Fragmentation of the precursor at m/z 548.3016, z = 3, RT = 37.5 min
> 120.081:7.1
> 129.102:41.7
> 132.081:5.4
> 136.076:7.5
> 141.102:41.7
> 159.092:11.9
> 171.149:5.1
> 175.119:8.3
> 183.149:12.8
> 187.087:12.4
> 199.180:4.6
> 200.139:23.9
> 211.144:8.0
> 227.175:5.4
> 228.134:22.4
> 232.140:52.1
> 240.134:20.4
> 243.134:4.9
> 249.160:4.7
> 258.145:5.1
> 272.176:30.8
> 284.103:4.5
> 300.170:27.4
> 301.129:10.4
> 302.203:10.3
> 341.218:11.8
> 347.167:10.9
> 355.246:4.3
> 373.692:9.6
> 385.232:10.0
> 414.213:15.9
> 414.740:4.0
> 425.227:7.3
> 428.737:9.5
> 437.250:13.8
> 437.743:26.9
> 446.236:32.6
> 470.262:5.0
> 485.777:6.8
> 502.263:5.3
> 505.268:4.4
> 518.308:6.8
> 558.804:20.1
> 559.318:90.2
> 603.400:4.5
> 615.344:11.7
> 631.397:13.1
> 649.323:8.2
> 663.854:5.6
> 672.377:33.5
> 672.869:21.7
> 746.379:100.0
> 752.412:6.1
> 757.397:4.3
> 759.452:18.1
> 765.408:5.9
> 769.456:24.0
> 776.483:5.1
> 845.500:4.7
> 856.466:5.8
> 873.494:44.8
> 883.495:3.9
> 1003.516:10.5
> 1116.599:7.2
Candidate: LWNILEKPGSSTAAR [99%]
Formula: C73H119N21O22
Mass error: -0.5 ppm
Matched intensity: 33%
Cleavages seen: 11 of 14
Precursor neutral mass: 1641.883 Da
Residues whose order the peaks leave open: G9-S10, S11-T12
Peak identities: 175.119: y1 | 505.268: y5 | 649.323: y7 | 746.379: y8 | 373.692: y8^2 | 437.743: y9^2 | 1003.516: y10 | 502.263: y10^2 | 1116.599: y11 | 558.804: y11^2 | 615.344: y12^2 | 765.408: y14^2 | 300.170: b2 | 414.213: b3 | 663.854: b12^2 | 856.466: y9-H2O | 428.737: y9-H2O^2 | 272.176: a2 | 341.218: internal-NIL | 470.262: internal-NILE | 159.092: imm. W

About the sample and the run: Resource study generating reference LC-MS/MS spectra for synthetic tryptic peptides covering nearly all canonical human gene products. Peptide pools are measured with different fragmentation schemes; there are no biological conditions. Conditions of this sample: run type: standard. Fragmentation: HCD. These are synthetic peptides, not a digest.